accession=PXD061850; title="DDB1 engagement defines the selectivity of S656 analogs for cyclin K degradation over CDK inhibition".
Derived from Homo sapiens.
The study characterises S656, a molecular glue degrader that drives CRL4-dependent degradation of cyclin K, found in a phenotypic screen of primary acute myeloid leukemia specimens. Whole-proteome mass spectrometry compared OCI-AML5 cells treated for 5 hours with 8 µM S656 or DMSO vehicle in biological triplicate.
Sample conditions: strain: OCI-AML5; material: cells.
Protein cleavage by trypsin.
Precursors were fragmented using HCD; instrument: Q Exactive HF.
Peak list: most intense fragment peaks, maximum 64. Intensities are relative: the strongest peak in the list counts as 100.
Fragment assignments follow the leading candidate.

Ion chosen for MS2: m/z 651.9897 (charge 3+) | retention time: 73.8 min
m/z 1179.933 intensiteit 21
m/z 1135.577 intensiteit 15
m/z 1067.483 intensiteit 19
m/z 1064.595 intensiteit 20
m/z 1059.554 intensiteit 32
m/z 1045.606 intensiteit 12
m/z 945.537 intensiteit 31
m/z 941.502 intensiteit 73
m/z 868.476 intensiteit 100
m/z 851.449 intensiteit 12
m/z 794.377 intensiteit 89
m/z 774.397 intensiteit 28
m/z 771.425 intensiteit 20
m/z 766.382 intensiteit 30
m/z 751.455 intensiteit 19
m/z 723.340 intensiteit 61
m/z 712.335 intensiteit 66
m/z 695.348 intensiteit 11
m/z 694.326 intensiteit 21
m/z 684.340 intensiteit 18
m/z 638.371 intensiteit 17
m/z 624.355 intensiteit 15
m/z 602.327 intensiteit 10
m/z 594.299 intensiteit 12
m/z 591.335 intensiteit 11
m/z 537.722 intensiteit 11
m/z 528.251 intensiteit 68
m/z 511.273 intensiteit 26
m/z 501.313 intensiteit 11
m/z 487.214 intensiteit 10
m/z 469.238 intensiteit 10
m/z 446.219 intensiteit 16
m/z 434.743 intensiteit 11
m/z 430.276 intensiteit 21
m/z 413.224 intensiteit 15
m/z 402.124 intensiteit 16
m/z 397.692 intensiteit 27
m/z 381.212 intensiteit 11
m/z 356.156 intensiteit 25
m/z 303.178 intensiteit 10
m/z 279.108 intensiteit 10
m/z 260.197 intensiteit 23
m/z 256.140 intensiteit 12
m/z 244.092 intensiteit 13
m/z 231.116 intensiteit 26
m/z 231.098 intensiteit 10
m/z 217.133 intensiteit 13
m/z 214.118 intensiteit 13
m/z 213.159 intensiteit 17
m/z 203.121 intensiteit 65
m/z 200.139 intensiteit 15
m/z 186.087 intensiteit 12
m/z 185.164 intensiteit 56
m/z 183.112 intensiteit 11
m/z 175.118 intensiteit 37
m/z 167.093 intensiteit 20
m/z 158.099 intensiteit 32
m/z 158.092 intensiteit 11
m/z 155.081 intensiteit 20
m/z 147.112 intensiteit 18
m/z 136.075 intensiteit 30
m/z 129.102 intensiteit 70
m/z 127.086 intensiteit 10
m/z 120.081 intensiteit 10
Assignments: y1 +R (175.118), y4 +AIA (430.276), y6 +GD (602.327), y9 +PEI (941.502), y11 +GH (1135.577), b2 +VL (213.159), y1-NH3 (158.092), a2 (185.164)
Best hit: VLTEDEMGHPEIGDAIAR isolated at M+1
How sure: less likely
Competing matches: (+26.02)-HDWHQTGGEVTISVYAK (less likely)
Neutral mass: 1952.947 Da (M+1 peak)